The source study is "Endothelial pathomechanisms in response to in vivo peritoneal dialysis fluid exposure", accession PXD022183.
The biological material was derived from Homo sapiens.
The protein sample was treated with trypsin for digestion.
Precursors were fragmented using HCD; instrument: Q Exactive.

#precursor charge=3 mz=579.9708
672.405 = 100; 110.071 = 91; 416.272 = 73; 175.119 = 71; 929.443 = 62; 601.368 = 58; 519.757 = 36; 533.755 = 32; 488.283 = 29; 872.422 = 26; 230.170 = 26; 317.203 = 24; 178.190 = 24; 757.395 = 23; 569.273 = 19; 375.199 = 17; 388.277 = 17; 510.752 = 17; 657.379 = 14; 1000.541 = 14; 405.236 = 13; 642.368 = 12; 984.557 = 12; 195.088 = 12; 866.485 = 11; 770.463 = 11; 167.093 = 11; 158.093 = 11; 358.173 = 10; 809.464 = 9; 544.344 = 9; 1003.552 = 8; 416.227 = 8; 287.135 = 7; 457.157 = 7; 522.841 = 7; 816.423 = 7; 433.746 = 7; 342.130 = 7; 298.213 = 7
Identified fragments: 175.119 -> y1, 375.199 -> y3, 488.283 -> y4, 601.368 -> y5, 672.405 -> y6, 809.464 -> y7, 405.236 -> y7^2+, 866.485 -> y8, 433.746 -> y8^2+, 317.203 -> b1, 416.272 -> b2, 642.368 -> b4, 757.395 -> b5, 872.422 -> b6, 929.443 -> b7, 533.755 -> b8^2+, 569.273 -> b9^2+, 158.093 -> y1-NH3, 287.135 -> y2-NH3, 358.173 -> y3-NH3, 388.277 -> a2, 167.093 -> internal GH-CO, 195.088 -> internal GH, 298.213 -> internal ALL, 342.130 -> internal PED, 457.157 -> internal PEDD, 110.071 -> immonium H, 230.170 -> tag ion
Matches:
1. (+229.16)-SVPEDDGHALLAER - 99%
Mods: a TMT 6/10/11-plex tag on the N-terminus
Molecular formula: C71[13C]4H121N20[15N]O26
Monoisotopic mass: 1736.8896 Da
Cleavages seen: 11 of 13
Protein: A-kinase anchor protein 12 (AKAP12, Q02952)
Location: 1674-1687
Neutral mass: 1736.891 Da